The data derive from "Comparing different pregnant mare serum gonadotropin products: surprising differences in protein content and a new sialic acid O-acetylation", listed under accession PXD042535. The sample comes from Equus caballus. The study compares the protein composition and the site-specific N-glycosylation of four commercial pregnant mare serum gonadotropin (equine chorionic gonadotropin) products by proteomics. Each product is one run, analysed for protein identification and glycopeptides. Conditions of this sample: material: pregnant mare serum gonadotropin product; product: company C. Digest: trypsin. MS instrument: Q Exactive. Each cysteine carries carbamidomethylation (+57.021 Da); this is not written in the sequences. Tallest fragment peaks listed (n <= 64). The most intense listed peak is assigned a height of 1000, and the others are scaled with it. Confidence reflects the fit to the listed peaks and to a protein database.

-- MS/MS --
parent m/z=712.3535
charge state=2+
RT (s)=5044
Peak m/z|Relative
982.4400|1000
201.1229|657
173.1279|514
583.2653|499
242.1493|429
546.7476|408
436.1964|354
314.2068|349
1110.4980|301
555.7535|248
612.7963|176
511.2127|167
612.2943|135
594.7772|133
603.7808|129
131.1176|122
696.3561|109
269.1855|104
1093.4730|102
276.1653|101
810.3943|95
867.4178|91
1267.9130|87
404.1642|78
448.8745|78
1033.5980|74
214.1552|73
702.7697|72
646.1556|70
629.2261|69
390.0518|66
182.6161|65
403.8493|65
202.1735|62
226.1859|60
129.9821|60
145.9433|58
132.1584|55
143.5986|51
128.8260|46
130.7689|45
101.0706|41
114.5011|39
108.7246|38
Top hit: SLLQN[Deamidated]GNLFCTR (almost certain, 99%)
PTMs: deamidation on N5
Monoisotopic mass: 1422.6925 Da
Precursor error: -0.1 ppm
Backbone bonds with an ion: 8 of 11
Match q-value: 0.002
Neutral mass: 1422.692 Da
Residues the ladder does not order: S1-L2, N7-L8, T11-R12
What each peak is:
101.0706 → Imm-Q
173.1279 → a2
201.1229 → b2
214.1552 → int. LQ-CO
242.1493 → int. LQ
276.1653 → y2
314.2068 → b3
436.1964 → y3
546.7476 → y9-H2O 2+
555.7535 → y9 2+
583.2653 → y4
603.7808 → y10-NH3 2+
612.2943 → y10 2+
612.7963 → y10 2+ M+1
810.3943 → y6
867.4178 → y7
982.4400 → y8
1093.4730 → y9-NH3
1110.4980 → y9